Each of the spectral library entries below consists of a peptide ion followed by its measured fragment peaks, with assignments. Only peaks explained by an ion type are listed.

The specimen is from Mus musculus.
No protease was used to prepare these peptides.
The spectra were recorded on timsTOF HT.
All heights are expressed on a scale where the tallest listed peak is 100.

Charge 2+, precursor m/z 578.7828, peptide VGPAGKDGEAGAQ
218.113	17	y2
258.110	16	y3-NH3
325.187	38	b4
329.147	11	y4-NH3
354.212	8	internal PAGK
461.714	25	b11-NH3^2
470.228	43	b11^2
491.733	15	y11-H2O^2
492.227	20	y11-NH3^2
500.738	100	y11^2
505.746	31	b12^2
510.302	8	b6
520.243	32	y12-H2O^2
529.249	32	y12^2
532.245	17	y6
625.327	16	b7
682.351	22	b8
775.363	15	y8
793.394	15	b9-H2O
811.403	16	b9
832.383	9	y9
882.437	31	b10
886.388	18	y10-NH3
903.418	26	y10
939.446	20	b11
1010.486	28	b12
1057.485	11	y12
Match confidence: 99%

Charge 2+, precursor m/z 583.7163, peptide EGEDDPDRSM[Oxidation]
298.104	6	b3-H2O
302.097	8	internal GED
311.139	9	y5^2
360.103	6	internal EDD
409.190	7	y3
413.131	45	b4-H2O
417.161	8	y7-H2O^2
431.137	8	b4
524.212	23	y4
528.156	27	b5-H2O
546.169	28	b5
557.271	19	y5-CH4SO
574.718	8	parent-H2O^2
604.244	5	y5-NH3
621.267	100	y5
736.297	7	y6
834.306	5	y7-NH3
851.324	22	y7
962.338	5	y8-H2O
983.359	14	b9-H2O
Match confidence: 99%

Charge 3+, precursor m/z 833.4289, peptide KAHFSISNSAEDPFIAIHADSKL
347.229	15	y3
358.210	11	internal PFI
427.735	8	y8^2
462.257	13	y4
477.743	10	b9-H2O^2
484.266	9	b4
486.746	17	b9^2
513.261	10	b10-H2O^2
522.270	8	b10^2
533.294	33	y5
586.792	8	b11^2
597.335	9	y11-H2O^2
606.345	100	y11^2
635.298	8	b12-H2O^2
635.791	8	b12-NH3^2
644.304	62	b12^2
663.865	17	y12^2
670.351	65	y6
684.382	11	b6
692.831	17	b13^2
728.375	13	y13^2
757.859	9	b14-NH3^2
766.362	11	b14^2
767.053	11	y21^3
790.731	13	y22^3
814.401	6	b15-NH3^2
822.903	13	b15^2
823.405	19	b15^2 13C
827.437	15	parent-H2O^3
827.758	14	parent-NH3^3
854.477	24	y8
858.422	9	b16^2
967.561	9	y9
983.495	15	b18^2
1076.528	12	b20^2
1120.045	7	b21^2
1172.585	8	b11
1211.674	8	y11
Match confidence: 99%

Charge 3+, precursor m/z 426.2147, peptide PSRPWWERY
338.181	13	y2
341.187	4	b3
467.227	6	y3
468.725	5	y6^2
546.781	9	y7^2
590.290	100	y8^2
636.276	3	y4-NH3
653.305	9	y4
839.383	4	y5
936.437	3	y6
Match confidence: 99%

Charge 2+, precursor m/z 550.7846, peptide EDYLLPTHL
217.078	3	a2
245.075	5	b2
269.158	25	y2
277.156	2	internal YL
370.206	13	y3
380.138	4	a3
390.129	23	b3-H2O
408.139	20	b3
449.252	5	y4-H2O
467.261	100	y4
503.212	7	b4-H2O
562.335	3	y5-H2O
580.346	53	y5
634.310	3	b5
693.429	12	y6
856.496	9	y7
Match confidence: 99%

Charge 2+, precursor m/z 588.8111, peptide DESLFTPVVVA
245.074	25	b2
314.096	100	b3-H2O
332.106	48	b3
362.208	21	internal LFT
397.245	54	internal TPVV
427.179	56	b4-H2O
445.195	66	b4
484.313	45	y5
564.266	42	a5
574.259	25	b5-H2O
585.366	19	y6
592.261	27	b5
675.303	61	b6-H2O
693.306	46	b6
871.412	22	b8-H2O
889.430	82	b8
988.507	25	b9
Match confidence: 99%